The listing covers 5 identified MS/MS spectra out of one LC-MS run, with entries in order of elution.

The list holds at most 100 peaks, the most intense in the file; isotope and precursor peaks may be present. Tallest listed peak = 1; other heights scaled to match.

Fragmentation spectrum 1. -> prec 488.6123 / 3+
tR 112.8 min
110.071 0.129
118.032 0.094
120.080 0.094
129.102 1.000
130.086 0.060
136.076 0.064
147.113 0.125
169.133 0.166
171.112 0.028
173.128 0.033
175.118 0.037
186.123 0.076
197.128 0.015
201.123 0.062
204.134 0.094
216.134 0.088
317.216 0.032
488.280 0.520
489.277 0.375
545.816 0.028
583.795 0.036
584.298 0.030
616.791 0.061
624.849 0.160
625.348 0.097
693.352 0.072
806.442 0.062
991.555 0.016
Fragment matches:
m/z 147.113: y1 +K
m/z 204.134: y2 +G
m/z 317.216: y3 +L
m/z 693.352: y6 +FND
m/z 806.442: y7 +L
m/z 991.555: y9 +GK
m/z 545.816: y10^2 +V
m/z 624.849: y12^2 +SA
m/z 216.134: b2 +SK
m/z 129.102: y1-H2O
m/z 130.086: y1-NH3
m/z 186.123: y2-H2O
m/z 120.080: Imm-F
m/z 625.348: y12^2+i
Candidate sequences:
1. SKSAVGKLFNDLGK [99%]
Mods: none
Theoretical neutral mass: 1462.8144 Da
Species: Pseudomonas putida
Order taken from the database: S1-K2, S3-A4, G6-K7, F9-D11

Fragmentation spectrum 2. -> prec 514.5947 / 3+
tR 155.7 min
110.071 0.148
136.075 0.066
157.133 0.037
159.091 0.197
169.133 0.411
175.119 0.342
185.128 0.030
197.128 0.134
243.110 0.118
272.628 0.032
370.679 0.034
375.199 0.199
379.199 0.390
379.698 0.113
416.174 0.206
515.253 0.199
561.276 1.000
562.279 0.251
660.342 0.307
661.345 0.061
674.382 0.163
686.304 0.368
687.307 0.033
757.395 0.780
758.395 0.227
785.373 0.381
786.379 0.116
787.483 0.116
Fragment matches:
m/z 175.119: y1 +R
m/z 375.199: y3 +AE
m/z 561.276: y4 +W
m/z 660.342: y5 +V
m/z 757.395: y6 +P
m/z 379.199: y6^2
m/z 416.174: b3 +MFH
m/z 686.304: b6 +VGN
m/z 785.373: b7 +V
m/z 272.628: y4-NH3^2
m/z 169.133: internal VP-CO
m/z 197.128: internal VP
m/z 110.071: Imm-H
m/z 159.091: Imm-W
m/z 379.698: y6^2+i
m/z 562.279: y4+i
m/z 661.345: y5+i
m/z 687.307: b6+i
m/z 758.395: y6+i
m/z 786.379: b7+i
Candidate sequences:
1. MFHVGNVPVWAER [99%]
Mods: none
Theoretical neutral mass: 1540.7609 Da
Species: Pseudomonas putida
Order taken from the database: M1-H3, V4-N6, A11-E12

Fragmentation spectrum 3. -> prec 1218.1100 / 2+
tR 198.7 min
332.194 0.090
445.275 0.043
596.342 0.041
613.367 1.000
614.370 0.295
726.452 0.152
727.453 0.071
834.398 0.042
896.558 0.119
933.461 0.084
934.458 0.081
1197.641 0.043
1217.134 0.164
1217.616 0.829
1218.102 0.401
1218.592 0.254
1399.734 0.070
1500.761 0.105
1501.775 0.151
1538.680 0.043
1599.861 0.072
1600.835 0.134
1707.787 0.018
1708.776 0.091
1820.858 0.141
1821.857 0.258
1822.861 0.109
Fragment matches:
m/z 332.194: y3 +NAK
m/z 445.275: y4 +L
m/z 613.367: y6 +PA
m/z 726.452: y7 +I
m/z 896.558: y9 +GI
m/z 1197.641: y11 +WD
m/z 1399.734: y13 +SD
m/z 1500.761: y14 +T
m/z 1599.861: y15 +V
m/z 596.342: y6-NH3
m/z 1218.102: precursor^2
m/z 614.370: y6+i
m/z 727.453: y7+i
m/z 1501.775: y14+i
Candidate sequences:
1. M(ox)KVDC(cam)SVVTSDWDGIIPALNAK [90%]
Mods: oxidation on M1 and carbamidomethylation on C5
Theoretical neutral mass: 2434.1872 Da
Species: Pseudomonas putida
Order taken from the database: M1-V7, S10-D11, W12-D13, G14-I15, P17-A18, N20-K22

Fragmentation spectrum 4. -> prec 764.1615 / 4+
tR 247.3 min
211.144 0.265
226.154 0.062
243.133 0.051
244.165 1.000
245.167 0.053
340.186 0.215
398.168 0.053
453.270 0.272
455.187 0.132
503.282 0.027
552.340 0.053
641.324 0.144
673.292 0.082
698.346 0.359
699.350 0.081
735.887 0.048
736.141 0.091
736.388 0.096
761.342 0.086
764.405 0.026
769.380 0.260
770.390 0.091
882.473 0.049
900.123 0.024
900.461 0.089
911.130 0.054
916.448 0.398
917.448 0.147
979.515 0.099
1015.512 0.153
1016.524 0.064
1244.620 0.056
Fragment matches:
m/z 244.165: y2 +PK
m/z 641.324: y6
m/z 698.346: y7 +G
m/z 769.380: y8 +A
m/z 916.448: y9 +F
m/z 1015.512: y10 +V
m/z 735.887: y27^4
m/z 211.144: b2 +IP
m/z 453.270: b4 +LE
m/z 882.473: b16^2
m/z 226.154: y2-H2O
m/z 243.133: internal LE
m/z 340.186: internal PLE
m/z 398.168: internal PAND
m/z 552.340: internal PLELV
m/z 245.167: y2+i
m/z 699.350: y7+i
m/z 736.141: y27^4+i
m/z 736.388: y27^4+2i
m/z 770.390: y8+i
m/z 917.448: y9+i
m/z 1016.524: y10+i
Candidate sequences:
1. IPLELVDVADQLKDVDFKVFAGPANDPK [90%]
Mods: none
Theoretical neutral mass: 3052.6121 Da
Species: Pseudomonas putida
Order taken from the database: L3-E4, L5-D16, F17-K18, P23-D26, P27-K28

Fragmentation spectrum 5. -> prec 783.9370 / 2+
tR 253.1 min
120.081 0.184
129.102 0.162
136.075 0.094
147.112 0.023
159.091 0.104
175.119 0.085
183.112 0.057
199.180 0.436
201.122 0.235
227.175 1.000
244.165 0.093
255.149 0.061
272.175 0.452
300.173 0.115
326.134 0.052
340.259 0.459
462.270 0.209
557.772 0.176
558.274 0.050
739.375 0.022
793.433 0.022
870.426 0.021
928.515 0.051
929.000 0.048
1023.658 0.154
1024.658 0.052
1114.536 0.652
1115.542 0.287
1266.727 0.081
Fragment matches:
m/z 147.112: y1 +K
m/z 462.270: y4 +PAF
m/z 739.375: y6 +NY
m/z 1114.536: y9 +PFM
m/z 557.772: y9^2
m/z 227.175: b2 +II
m/z 340.259: b3 +I
m/z 129.102: y1-H2O
m/z 199.180: a2
m/z 120.081: Imm-F
m/z 136.075: Imm-Y
m/z 558.274: y9^2+i
m/z 1115.542: y9+i
Candidate sequences:
1. IIILPFMNYPAFK [90%]
Mods: none
Theoretical neutral mass: 1565.8680 Da
Species: Pseudomonas putida
Order taken from the database: P5-M7, N8-Y9, P10-F12

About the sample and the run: The material is from Pseudomonas putida KT2440. The sample: strain: PaW85 (KT2440 isogenic); material: whole cells; genotype: rluA deletion; medium: M9 glucose + casamino acids; time: mid-log phase. The peptides result from digestion with trypsin. Tandem mass spectra were obtained on LTQ Orbitrap XL.